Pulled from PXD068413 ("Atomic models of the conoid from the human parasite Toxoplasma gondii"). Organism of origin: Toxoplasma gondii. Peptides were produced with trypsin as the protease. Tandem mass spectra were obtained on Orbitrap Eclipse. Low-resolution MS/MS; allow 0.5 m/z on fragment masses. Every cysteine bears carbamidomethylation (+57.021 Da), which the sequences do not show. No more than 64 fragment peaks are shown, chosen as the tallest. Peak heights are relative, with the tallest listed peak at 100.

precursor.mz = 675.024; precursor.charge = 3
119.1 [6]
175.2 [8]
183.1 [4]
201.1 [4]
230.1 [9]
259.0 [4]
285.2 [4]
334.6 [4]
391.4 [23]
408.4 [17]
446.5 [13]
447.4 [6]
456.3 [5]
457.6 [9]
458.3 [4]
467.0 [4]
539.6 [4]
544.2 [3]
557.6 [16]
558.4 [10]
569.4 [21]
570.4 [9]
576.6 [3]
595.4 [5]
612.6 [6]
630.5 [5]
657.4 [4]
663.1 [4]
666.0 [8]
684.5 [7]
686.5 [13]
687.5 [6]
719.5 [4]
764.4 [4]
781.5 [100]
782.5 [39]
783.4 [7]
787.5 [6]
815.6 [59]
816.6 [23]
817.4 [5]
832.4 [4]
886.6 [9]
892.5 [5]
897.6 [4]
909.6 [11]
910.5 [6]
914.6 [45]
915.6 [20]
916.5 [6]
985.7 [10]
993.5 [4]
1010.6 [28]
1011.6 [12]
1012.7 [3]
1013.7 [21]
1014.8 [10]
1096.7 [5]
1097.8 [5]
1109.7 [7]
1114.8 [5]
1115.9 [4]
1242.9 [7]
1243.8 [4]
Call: RVTVTEEVVTQPDGTVHR [99%]
Molecular formula: C85H143N27O30
Explained intensity: 78%
Bonds covered: 10 of 17
Protein match: DnaJ domain-containing protein (TGME49_313400, A0A125YKK9)
Taxon: Toxoplasma gondii
Measured neutral mass: 2022.050 Da
Order not shown by the fragments: R1-V4, T5-E6, G14-H17
Peak assignments: 175.2 y1 | 569.4 y5 | 285.2 y5(2+) | 684.5 y6 | 781.5 y7 | 391.4 y7(2+) | 909.6 y8 | 1010.6 y9 | 1109.7 y10 | 456.3 b4 | 686.5 b6 | 815.6 b7 | 408.4 b7(2+) | 914.6 b8 | 1013.7 b9 | 1114.8 b10 | 1242.9 b11 | 892.5 y8-17 | 897.6 b8-17 | 1096.7 b10-18 | 787.5 a7 | 886.6 a8 | 985.7 a9 | 557.6 b5 or b10(2+) | 570.4 y5 isotope | 687.5 b6 isotope | 782.5 y7 isotope | 816.6 b7 isotope | 910.5 y8 isotope | 915.6 b8 isotope | 1011.6 y9 isotope | 1014.8 b9 isotope | 1115.9 b10 isotope | 1243.8 b11 isotope